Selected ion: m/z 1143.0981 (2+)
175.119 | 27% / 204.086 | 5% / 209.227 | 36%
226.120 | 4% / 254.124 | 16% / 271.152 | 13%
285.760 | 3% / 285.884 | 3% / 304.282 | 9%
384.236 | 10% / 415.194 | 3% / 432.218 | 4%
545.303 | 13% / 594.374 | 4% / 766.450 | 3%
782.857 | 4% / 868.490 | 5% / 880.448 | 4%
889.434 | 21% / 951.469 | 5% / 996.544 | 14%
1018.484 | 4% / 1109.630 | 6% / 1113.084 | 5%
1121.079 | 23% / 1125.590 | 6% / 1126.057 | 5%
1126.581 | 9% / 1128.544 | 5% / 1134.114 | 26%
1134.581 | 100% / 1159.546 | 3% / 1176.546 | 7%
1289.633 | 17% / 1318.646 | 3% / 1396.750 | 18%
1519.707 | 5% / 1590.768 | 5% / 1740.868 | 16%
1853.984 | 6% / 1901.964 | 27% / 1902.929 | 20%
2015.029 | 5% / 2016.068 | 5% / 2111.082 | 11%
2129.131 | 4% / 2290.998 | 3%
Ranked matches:
#1 NRIPLTATELSAESQEIQER (confidence 99%)
Mods: none; Molecular formula: C95H161N29O36; Mass error: +6.9 ppm; Explained intensity: 66%; Neutral mass: 2284.182 Da
Peak assignments: {"y1": 175.119, "y3": 432.218, "y4": 545.303, "y7": 889.434, "y8": 1018.484, "y10": 1176.546, "y11": 1289.633, "y13": 1519.707, "y14": 1590.768, "y17": 1901.964, "y17 2+": 951.469, "y18": 2015.029, "b2": 271.152, "b3": 384.236, "b5": 594.374, "b7": 766.450, "b9": 996.544, "b10": 1109.630, "b13": 1396.750, "b16": 1740.868, "b17": 1853.984, "b19": 2111.082, "y3-NH3": 415.194, "y10-NH3": 1159.546, "b2-NH3": 254.124, "prec-NH3 2+": 1134.581}

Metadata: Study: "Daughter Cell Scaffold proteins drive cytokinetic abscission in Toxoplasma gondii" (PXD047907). The sample under study is from Toxoplasma gondii GT1. The study characterises Daughter Cell Scaffold proteins (DCS1, DCS2, PP2A-B2/DCS3) needed for cytokinetic abscission in Toxoplasma gondii tachyzoites. HA-tagged auxin-degradable strains and the parental Tir1 strain were used in anti-HA co-immunoprecipitations, with input and bound fractions analysed by mass spectrometry to find interacting partners. Experimental condition: material: tachyzoites. The proteins were cleaved with trypsin. Source instrument: Q Exactive.